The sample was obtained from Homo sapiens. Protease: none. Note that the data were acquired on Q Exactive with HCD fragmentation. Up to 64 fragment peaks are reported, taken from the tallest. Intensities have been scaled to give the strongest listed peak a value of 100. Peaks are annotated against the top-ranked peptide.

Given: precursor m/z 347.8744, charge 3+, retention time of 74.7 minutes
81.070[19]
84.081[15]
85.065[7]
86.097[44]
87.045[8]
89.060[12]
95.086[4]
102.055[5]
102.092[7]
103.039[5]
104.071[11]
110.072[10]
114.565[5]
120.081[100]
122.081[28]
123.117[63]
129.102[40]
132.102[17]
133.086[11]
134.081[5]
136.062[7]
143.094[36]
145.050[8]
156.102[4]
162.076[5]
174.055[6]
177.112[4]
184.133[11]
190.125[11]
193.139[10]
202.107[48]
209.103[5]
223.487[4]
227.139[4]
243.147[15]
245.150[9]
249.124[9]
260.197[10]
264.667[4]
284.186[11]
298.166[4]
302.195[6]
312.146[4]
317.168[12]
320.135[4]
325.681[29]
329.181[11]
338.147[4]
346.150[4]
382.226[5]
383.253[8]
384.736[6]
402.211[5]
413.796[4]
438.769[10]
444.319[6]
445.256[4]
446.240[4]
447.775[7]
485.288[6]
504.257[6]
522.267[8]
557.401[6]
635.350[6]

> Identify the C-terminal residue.
Leucine or isoleucine, symbol L/I.

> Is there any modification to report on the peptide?
No reportable modification.

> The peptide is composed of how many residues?
Peptide length = 9 residues.

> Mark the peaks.
ion	m/z
y1+	132.10
y2+	260.20
y4+	444.32
y5+	557.40
y7++	383.25
y8++	447.78
y8-H2O++	438.77
a2+	249.12
int. EAH-H2O	320.14
int. EAH	338.15
imm. K-NH3	84.08
imm. L/I	86.10
imm. E	102.06
imm. H	110.07
imm. F	120.08

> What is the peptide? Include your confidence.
{"FEAHLAIKL": 0.99}

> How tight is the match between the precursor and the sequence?
Calc. m/z 347.8746, error -0.5 ppm.

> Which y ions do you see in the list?
y1, y2, y4, y5, y7 and y8.